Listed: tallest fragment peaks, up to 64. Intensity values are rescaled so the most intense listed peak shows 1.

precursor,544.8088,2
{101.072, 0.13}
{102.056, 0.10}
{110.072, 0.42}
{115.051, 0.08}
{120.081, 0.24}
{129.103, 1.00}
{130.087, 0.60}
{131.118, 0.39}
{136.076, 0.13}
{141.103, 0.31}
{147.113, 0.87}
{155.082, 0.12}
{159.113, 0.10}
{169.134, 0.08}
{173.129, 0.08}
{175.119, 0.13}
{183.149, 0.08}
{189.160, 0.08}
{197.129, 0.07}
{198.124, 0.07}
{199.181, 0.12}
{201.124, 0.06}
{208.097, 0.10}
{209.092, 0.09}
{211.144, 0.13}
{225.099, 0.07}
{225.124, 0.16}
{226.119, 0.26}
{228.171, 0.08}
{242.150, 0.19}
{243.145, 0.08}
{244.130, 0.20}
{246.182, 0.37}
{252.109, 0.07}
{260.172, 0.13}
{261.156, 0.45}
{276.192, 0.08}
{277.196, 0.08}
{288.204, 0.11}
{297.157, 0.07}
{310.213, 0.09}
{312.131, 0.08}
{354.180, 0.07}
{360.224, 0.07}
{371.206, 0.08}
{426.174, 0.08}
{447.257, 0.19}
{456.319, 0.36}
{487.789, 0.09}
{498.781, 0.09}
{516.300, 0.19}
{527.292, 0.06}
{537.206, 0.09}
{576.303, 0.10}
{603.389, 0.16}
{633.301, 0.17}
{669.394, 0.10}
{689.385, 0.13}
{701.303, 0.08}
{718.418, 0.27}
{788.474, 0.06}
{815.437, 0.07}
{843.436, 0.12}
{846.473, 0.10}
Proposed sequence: K(gg)QDFPLVK (99%)
PTMs: a diglycine remnant of ubiquitin on K1; Theoretical neutral mass: 1087.6026 Da; Error: +0.4 ppm; Intensity explained: 43%; Cleavages seen: 6 of 7; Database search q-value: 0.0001; Species: Homo sapiens
Ions assigned: [(129.103, "y1-H2O"), (147.113, "y1"), (130.087, "y1-NH3"), (246.182, "y2"), (456.319, "y4"), (718.418, "y6"), (120.081, "imm(F)"), (633.301, "b4"), (603.389, "y5"), (101.072, "imm(Q)"), (843.436, "b6"), (846.473, "y7"), (310.213, "int. PLV"), (228.171, "y2-H2O"), (371.206, "b2"), (354.180, "b2-NH3")]

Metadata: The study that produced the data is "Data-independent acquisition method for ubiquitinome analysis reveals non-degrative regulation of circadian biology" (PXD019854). This sample is of Homo sapiens origin. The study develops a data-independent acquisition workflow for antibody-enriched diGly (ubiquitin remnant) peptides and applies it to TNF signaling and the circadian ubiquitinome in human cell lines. Sample conditions: strain: U2OS; material: cells; treatment: MG132 (proteasome inhibitor); dose: 10 µM; time: 4 h; medium: DMEM with 10% fetal bovine serum; extract: diGly (K-ε-GG) antibody enrichment; fraction: pool P1. Proteolytic enzyme: trypsin. Instrument: Q Exactive; fragmentation: HCD.